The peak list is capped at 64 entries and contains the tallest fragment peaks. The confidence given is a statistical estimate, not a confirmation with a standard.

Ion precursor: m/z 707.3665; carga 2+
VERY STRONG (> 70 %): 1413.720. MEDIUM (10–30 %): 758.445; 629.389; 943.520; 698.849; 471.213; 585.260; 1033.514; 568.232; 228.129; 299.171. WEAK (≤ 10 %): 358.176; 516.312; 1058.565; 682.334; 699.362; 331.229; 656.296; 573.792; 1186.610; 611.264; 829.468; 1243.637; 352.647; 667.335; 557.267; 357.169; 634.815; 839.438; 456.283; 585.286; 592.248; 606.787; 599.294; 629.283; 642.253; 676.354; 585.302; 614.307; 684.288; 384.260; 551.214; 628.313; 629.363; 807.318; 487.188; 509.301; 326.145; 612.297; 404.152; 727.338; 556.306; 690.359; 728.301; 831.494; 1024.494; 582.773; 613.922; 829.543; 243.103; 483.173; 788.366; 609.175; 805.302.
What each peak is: y3 = 331.229, y5 = 516.312, y6 = 629.389, y7 = 758.445, y8 = 829.468, y9 = 943.520, y11 = 1186.610, y12 = 1243.637, b2 = 228.129, b3 = 357.169, b4 = 471.213, b5 = 585.260, b6 = 656.296, y4-18 = 384.260, y11-17(2+) = 585.286, b5-17 = 568.232, a5 = 557.267, parent-17(2+) = 698.849, parent = 1413.720, int LNA = 299.171
Proposed sequence: (cam)-LGENNAELNALAK (prob. 0.85)
Modified residues: carbamidomethylation on the N-terminus | Chemical formula: C59H100N18O22 | Monoisotopic mass: 1412.7260 Da | Precursor mass error: -5.3 ppm | Intensity explained: 57% | Bonds covered: 9 of 12 | Protein: Carboxypeptidase B (CPB1, P15086) | Location: 320-332 | Protein's organism: Homo sapiens | Residues the ladder does not order: N9-A10, L11-K13

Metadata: Enzyme used for proteolysis: trypsin.